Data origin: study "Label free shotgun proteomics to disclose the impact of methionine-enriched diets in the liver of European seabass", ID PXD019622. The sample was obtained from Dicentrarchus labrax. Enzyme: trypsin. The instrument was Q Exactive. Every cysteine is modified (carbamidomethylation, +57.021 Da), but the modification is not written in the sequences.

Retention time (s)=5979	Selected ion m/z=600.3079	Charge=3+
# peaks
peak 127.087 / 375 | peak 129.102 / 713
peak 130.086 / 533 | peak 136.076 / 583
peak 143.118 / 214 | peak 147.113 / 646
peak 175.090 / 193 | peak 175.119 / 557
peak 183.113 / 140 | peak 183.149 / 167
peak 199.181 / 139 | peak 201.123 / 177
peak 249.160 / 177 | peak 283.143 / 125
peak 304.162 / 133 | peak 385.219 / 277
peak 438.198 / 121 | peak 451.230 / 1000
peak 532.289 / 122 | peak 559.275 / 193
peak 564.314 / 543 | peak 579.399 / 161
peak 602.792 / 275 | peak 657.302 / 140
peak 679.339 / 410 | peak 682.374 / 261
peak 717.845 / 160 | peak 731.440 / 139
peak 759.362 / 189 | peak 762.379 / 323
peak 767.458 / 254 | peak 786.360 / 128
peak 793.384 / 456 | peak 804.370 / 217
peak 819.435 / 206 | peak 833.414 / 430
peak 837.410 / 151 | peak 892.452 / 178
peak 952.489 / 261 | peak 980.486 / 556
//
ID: RIDFTEAFHSFTTVK
Assignment confidence: confident, 99%
Modified residues: none
Calculated monoisotopic mass: 1797.9050 Da
Intensity explained: 44%
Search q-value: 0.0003
Source protein: Lysosome membrane protein 2 (scarb2a, A0A8C4DEG6)
Location: 476-490
Residues whose order the peaks leave open: R1-D3, T5-E6, F11-V14
Marked peaks: 147.113 [y1] | 682.374 [y6] | 819.435 [y7] | 385.219 [b3] | 532.289 [b4] | 762.379 [b6] | 833.414 [b7] | 980.486 [b8] | 559.275 [b9^2+] | 602.792 [b10^2+] | 129.102 [y1-18] | 130.086 [y1-17] | 127.087 [b2-17^2+] | 717.845 [b12-18^2+] | 952.489 [a8]